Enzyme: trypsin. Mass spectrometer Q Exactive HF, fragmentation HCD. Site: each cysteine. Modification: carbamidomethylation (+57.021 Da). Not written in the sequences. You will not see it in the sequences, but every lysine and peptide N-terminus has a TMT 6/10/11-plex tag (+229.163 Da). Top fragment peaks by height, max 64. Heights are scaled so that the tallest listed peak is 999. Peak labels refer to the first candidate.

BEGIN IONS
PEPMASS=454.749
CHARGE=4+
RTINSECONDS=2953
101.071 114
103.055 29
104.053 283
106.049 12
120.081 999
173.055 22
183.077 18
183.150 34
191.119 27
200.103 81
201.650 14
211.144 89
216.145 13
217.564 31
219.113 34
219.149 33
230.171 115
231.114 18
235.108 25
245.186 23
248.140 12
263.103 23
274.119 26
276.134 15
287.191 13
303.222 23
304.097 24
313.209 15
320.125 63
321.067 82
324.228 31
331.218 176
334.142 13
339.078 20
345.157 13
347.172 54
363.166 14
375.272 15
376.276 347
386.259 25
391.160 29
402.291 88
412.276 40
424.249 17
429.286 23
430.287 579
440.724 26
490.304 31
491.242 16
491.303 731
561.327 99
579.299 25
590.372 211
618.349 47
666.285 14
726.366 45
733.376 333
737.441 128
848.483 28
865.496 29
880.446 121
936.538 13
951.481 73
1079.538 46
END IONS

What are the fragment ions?
m/z 376.276: y1 +K
m/z 491.303: y2 +D
m/z 590.372: y3 +V
m/z 737.441: y4 +F
m/z 865.496: y5 +Q
m/z 936.538: y6 +A
m/z 331.218: b1 +T
m/z 430.287: b2 +V
m/z 561.327: b3 +M
m/z 618.349: b4 +G
m/z 733.376: b5 +D
m/z 880.446: b6 +F
m/z 951.481: b7 +A
m/z 1079.538: b8 +Q
m/z 424.249: y5-18^2+
m/z 412.276: b2-18
m/z 303.222: a1
m/z 402.291: a2
m/z 173.055: internal GD
m/z 191.119: internal FA-28
m/z 200.103: internal AQ
m/z 219.113: internal FA
m/z 235.108: internal DF-28
m/z 248.140: internal QF-28
m/z 263.103: internal DF
m/z 276.134: internal QF
m/z 304.097: internal MGD
m/z 320.125: internal GDF
m/z 334.142: internal DFA
m/z 347.172: internal FAQ
m/z 391.160: internal GDFA
m/z 101.071: imm Q
m/z 104.053: imm M
m/z 120.081: imm F
m/z 230.171: cleaved tag

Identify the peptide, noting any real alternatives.
TVMGDFAQFVDK
Confidence: 99%